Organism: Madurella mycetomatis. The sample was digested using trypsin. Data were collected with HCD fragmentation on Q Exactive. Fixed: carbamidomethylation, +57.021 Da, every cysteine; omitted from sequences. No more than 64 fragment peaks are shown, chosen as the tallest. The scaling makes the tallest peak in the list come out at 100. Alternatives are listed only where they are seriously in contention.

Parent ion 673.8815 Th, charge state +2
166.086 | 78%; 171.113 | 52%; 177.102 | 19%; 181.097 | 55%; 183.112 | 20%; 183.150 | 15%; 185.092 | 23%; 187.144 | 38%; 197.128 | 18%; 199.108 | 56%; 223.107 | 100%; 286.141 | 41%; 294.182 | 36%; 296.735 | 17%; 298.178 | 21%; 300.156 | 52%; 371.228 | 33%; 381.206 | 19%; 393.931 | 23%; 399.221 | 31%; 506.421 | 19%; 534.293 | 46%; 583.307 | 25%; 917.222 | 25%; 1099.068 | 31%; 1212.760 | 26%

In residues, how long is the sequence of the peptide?
Length: 13 residues.

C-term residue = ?
Residue: phenylalanine (F).

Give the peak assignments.
166.086 -> y(1), 171.113 -> b(2), 181.097 -> PT-H2O internal, 199.108 -> PT internal, 223.107 -> y(2), 286.141 -> GEV internal, 300.156 -> b(3), 371.228 -> a(4), 399.221 -> b(4), 534.293 -> y(5)

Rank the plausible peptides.
LGEVVTTIPTIGF (prob. 95%) or IGEVVTTIPTIGF (prob. 5%)